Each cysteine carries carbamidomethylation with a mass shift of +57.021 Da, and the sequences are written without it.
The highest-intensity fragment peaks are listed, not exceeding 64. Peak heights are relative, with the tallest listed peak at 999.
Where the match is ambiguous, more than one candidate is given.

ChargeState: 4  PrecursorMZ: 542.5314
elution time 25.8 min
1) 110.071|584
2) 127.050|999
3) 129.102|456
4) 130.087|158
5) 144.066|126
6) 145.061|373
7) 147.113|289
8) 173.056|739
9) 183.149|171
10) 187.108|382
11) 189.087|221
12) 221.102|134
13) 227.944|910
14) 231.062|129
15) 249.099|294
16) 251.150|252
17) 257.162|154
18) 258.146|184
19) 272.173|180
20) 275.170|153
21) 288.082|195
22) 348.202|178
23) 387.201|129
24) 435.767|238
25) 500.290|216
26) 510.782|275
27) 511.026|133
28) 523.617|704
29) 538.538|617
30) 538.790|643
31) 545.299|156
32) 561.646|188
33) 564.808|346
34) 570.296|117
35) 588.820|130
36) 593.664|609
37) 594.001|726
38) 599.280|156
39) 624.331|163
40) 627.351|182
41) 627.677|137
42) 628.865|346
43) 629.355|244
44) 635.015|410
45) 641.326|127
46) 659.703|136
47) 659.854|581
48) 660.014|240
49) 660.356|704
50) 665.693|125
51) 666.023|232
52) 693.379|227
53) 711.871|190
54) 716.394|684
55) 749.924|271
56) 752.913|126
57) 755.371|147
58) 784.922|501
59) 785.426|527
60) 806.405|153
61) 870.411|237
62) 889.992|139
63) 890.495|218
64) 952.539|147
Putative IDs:
1) GDDTPLHLAASHGHRDIVQK (confident)
Theoretical neutral mass: 2166.0930 Da; Error: +1.6 ppm; Explained intensity: 51%; Observed mass: 2166.096 Da
Ion assignments: 173.056 [b2], 594.001 [y16 3+ isotope], 523.617 [y14 3+], 660.356 [y12 2+ isotope], 716.394 [y13 2+], 593.664 [y16 3+], 110.071 [imm(H)], 659.854 [y12 2+], 785.426 [y14 2+ isotope], 784.922 [y14 2+], 129.102 [y1-H2O], 145.061 [a2], 147.113 [y1], 666.023 [y18 3+ isotope], 890.495 [y16 2+ isotope], 288.082 [b3], 258.146 [y2-NH3], 627.351 [y17 3+], 348.202 [int. PLH], 624.331 [y11 2+], 130.087 [y1-NH3], 545.299 [y9 2+], 599.280 [b12-H2O 2+], 257.162 [y2-H2O], 275.170 [y2], 952.539 [y8], 889.992 [y16 2+], 588.820 [y10 2+], 665.693 [y18 3+]

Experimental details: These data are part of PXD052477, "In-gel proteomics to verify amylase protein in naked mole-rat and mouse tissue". The study covers Mus musculus and Heterocephalus glaber. Sample conditions: extract: in-gel tryptic digest. The digestion used trypsin. These are HCD spectra acquired on Orbitrap Exploris 480.